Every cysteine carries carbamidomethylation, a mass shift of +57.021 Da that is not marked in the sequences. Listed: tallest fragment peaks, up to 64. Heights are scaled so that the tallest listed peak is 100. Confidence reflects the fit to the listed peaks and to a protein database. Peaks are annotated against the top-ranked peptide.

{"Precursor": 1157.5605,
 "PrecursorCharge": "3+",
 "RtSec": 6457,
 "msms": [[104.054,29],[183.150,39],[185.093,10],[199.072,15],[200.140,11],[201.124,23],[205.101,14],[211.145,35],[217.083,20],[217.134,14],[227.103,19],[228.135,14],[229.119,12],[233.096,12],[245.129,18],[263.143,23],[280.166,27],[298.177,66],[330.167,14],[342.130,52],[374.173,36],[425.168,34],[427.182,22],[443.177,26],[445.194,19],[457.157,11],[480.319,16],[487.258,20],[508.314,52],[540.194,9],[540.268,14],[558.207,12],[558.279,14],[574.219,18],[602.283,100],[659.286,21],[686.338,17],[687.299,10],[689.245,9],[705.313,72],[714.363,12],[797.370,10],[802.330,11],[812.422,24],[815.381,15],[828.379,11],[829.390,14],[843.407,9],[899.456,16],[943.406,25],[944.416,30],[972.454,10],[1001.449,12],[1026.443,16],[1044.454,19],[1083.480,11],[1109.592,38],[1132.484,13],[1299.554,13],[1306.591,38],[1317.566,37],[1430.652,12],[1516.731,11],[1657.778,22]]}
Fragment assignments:
m/z 263.143: y(2) +ML
m/z 705.313: y(6)
m/z 1306.591: y(11)
m/z 1516.731: y(13) +PI
m/z 229.119: b(2) +EV
m/z 445.194: b(4) +SE
m/z 558.279: b(5) +L
m/z 686.338: b(6) +Q
m/z 815.381: b(7) +E
m/z 944.416: b(8) +E
m/z 1001.449: b(9) +G
m/z 1132.484: b(10) +M
m/z 1317.566: b(12) +NA
m/z 1430.652: b(13) +I
m/z 1657.778: b(15) +NL
m/z 687.299: y(6)-H2O
m/z 802.330: y(7)-H2O
m/z 1044.454: y(9)-H2O
m/z 427.182: b(4)-H2O
m/z 540.268: b(5)-H2O
m/z 797.370: b(7)-H2O
m/z 1299.554: b(12)-H2O
m/z 201.124: a(2)
m/z 280.166: PLS-H2O internal
m/z 298.177: PLS internal
m/z 330.167: SEL internal
m/z 342.130: DPE internal
m/z 374.173: PFE internal
m/z 443.177: PEDT internal
m/z 457.157: DPED internal
m/z 487.258: IPFE internal
m/z 508.314: PLSPI internal
m/z 574.219: PEDTM internal
m/z 602.283: PFELD internal
m/z 104.054: M immonium
Best hit: EVSELQEEGMNAINLPLSPIPFELDPEDTML
Certainty: 0.99
Molecular formula: C152H240N34O54S2
Share of listed intensity explained: 64%
Bond coverage: 15 of 30
Protein match: Alpha-parvin (PARVA, Q9NVD7)
Protein positions: 45-75
Neutral mass: 3469.660 Da
Stretches of unproven order: E1-V2, S3-E4, N11-A12, N14-L15, P16-S18, P19-I20, P21-D25, P26-T29, M30-L31

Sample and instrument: The sample was prepared from Homo sapiens. Fragmentation mode: HCD.